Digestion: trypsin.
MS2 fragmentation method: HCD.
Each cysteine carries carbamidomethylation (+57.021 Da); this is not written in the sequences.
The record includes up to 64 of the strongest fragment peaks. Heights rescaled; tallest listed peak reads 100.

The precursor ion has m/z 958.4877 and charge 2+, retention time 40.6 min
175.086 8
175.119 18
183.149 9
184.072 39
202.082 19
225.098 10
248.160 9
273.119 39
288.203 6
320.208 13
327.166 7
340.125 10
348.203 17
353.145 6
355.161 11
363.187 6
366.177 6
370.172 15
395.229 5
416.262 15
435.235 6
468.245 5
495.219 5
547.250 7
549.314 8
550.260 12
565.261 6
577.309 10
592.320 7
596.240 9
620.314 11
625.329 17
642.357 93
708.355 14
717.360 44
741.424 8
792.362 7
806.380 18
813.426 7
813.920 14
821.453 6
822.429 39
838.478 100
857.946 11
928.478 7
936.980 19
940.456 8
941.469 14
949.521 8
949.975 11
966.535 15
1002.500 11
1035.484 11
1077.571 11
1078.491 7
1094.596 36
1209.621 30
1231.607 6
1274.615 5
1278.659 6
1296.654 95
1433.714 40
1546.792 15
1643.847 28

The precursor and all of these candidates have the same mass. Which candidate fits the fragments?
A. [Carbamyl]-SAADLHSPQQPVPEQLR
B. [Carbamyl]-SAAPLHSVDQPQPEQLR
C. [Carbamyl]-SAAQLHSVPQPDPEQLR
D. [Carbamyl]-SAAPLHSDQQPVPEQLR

D
Looking at matched b and y ions, we get 16 for A, 17 for B, 10 for C and 22 for D.

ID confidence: high
Explained peaks: 175.119 y(1)+, 288.203 y(2)+, 416.262 y(3)+, 642.357 y(5)+, 741.424 y(6)+, 838.478 y(7)+, 966.535 y(8)+, 1094.596 y(9)+, 1209.621 y(10)+, 1296.654 y(11)+, 1433.714 y(12)+, 717.360 y(12)++, 1546.792 y(13)+, 1643.847 y(14)+, 822.429 y(14)++, 857.946 y(15)++, 202.082 b(2)+, 273.119 b(3)+, 370.172 b(4)+, 620.314 b(6)+, 1078.491 b(10)+, 1274.615 b(12)+, 625.329 y(5)-NH3+, 821.453 y(7)-NH3+, 1077.571 y(9)-NH3+, 708.355 y(12)-H2O++, 813.426 y(14)-H2O++, 813.920 y(14)-NH3++, 184.072 b(2)-H2O+, 806.380 b(15)-NH3++, 592.320 a(6)+, 949.975 precursor-NH3++, 225.098 internal-HS, 340.125 internal-HSD, 348.203 internal-PLH, 355.161 internal-PEQ, 435.235 internal-PLHS, 468.245 internal-PEQL, 550.260 internal-PLHSD